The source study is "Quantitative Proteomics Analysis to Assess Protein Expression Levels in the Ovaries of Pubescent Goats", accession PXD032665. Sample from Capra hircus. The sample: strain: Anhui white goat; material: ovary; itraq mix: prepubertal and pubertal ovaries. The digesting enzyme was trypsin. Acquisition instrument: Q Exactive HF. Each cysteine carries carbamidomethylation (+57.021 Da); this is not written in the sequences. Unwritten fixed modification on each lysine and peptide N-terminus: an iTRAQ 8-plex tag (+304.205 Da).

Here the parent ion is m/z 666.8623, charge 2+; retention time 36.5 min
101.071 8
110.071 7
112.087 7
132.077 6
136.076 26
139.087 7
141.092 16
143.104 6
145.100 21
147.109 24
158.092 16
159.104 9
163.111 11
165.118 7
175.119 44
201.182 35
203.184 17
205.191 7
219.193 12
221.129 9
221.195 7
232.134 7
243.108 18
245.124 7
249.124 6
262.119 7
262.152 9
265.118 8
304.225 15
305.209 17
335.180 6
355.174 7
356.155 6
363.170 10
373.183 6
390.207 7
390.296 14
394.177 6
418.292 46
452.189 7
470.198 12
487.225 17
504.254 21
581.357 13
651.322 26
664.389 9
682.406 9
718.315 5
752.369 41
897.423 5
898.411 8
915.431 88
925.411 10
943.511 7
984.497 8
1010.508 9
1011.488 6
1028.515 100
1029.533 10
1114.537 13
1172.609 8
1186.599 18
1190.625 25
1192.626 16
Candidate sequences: {"IYTFNQSR": "99%"}
Modified residues: only the fixed ones; Backbone bonds with an ion: 7 of 7; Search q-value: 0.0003; Order taken from the database: none
Peak identities: {"101.071": "imm. Q", "112.087": "imm. R-NH3", "136.076": "imm. Y", "158.092": "y1-NH3", "175.119": "y1", "221.129": "internal TF-CO", "243.108": "internal NQ", "245.124": "y2-NH3", "249.124": "internal TF", "262.119": "internal FN", "262.152": "y2", "265.118": "internal YT", "373.183": "y3-NH3", "390.207": "y3", "390.296": "a1", "418.292": "b1", "487.225": "y4-NH3", "504.254": "y4", "581.357": "b2", "651.322": "y5", "664.389": "b3-H2O", "682.406": "b3", "752.369": "y6", "897.423": "y7-H2O", "898.411": "y7-NH3", "915.431": "y7", "943.511": "b5"}